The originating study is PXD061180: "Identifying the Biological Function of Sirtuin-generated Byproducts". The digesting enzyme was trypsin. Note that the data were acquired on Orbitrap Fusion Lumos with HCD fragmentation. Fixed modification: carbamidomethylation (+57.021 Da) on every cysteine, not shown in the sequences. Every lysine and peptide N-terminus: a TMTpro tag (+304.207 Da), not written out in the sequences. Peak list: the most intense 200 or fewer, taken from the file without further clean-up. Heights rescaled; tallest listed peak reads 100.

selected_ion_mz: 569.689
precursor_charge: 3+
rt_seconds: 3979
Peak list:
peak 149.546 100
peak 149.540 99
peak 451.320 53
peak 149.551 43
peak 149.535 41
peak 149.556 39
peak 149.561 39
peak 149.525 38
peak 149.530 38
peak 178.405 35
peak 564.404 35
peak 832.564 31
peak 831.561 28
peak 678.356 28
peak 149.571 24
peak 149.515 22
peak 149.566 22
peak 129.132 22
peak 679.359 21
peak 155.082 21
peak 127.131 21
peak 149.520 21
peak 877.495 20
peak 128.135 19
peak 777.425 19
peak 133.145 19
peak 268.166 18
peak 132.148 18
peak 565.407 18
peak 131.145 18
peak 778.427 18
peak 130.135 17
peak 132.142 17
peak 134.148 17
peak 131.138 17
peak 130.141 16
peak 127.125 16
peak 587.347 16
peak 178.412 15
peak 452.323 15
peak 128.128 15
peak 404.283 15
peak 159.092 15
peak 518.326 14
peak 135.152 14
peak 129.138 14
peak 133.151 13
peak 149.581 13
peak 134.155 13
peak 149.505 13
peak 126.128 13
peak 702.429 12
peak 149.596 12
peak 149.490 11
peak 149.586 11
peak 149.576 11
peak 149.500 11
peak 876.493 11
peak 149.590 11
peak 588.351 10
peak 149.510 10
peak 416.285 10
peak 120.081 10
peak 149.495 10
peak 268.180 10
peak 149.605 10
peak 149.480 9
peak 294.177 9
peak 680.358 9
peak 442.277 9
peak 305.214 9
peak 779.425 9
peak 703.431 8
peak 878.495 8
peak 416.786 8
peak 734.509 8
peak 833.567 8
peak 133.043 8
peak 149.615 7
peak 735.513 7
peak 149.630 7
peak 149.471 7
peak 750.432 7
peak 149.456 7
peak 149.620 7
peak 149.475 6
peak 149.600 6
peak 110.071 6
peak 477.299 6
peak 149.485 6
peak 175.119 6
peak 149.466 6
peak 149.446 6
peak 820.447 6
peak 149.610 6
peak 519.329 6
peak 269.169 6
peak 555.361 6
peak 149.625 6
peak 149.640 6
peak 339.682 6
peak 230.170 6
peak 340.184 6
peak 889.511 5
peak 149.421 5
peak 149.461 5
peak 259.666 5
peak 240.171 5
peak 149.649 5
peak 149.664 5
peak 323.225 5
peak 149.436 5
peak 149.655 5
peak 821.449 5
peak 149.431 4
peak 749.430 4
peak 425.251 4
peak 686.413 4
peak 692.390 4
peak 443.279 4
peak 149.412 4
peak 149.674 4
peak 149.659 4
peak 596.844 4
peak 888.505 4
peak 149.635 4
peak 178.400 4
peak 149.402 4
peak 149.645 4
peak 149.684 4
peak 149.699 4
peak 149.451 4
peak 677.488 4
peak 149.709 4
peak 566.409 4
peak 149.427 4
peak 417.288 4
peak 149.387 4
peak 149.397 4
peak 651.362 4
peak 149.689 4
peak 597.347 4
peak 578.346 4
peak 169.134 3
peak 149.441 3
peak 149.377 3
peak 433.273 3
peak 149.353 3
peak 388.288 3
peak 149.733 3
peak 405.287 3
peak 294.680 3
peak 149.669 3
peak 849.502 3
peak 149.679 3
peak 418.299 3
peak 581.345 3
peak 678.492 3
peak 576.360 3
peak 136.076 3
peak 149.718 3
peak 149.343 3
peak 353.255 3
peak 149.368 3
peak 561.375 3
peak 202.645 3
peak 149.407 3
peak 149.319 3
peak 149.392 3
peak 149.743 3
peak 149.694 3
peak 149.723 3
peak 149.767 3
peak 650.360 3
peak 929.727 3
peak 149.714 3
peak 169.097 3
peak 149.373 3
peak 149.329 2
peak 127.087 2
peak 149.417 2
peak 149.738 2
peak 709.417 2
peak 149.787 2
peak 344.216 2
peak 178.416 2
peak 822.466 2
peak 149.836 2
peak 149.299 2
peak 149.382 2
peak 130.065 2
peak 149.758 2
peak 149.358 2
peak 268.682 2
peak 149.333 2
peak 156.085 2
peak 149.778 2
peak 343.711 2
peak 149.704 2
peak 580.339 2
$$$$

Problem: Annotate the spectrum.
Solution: 451.320 (y1); 564.404 (y2); 831.561 (y5); 678.356 (b3); 129.132 (tag reporter); 679.359 (b3 M+1); 127.131 (tag reporter); 128.135 (tag reporter); 777.425 (b4); 133.145 (tag reporter); 132.148 (tag reporter); 565.407 (y2 M+1); 131.145 (tag reporter); 778.427 (b4 M+1); 130.135 (tag reporter); 132.142 (tag reporter); 134.148 (tag reporter); 131.138 (tag reporter); 130.141 (tag reporter); 127.125 (tag reporter); 452.323 (y1 M+1); 128.128 (tag reporter); 404.283 (b1); 518.326 (b2); 135.152 (tag reporter); 129.138 (tag reporter); 133.151 (tag reporter); 134.155 (tag reporter); 126.128 (tag reporter); 876.493 (b5); 416.285 (y5^2); 680.358 (b3 M+2); 305.214 (intact tag); 779.425 (b4 M+2); 416.786 (y5^2 M+1); 734.509 (y4); 133.043 (imm(C(cam))); 735.513 (y4 M+1); 519.329 (b2 M+1); 749.430 (a4); 677.488 (y3); 566.409 (y2 M+2); 417.288 (y5^2 M+2); 405.287 (b1 M+1); 678.492 (y3 M+1); 650.360 (a3)

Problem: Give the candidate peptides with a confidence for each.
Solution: VNCVVPGIIK
Match confidence: 99%
Alternatives: none in contention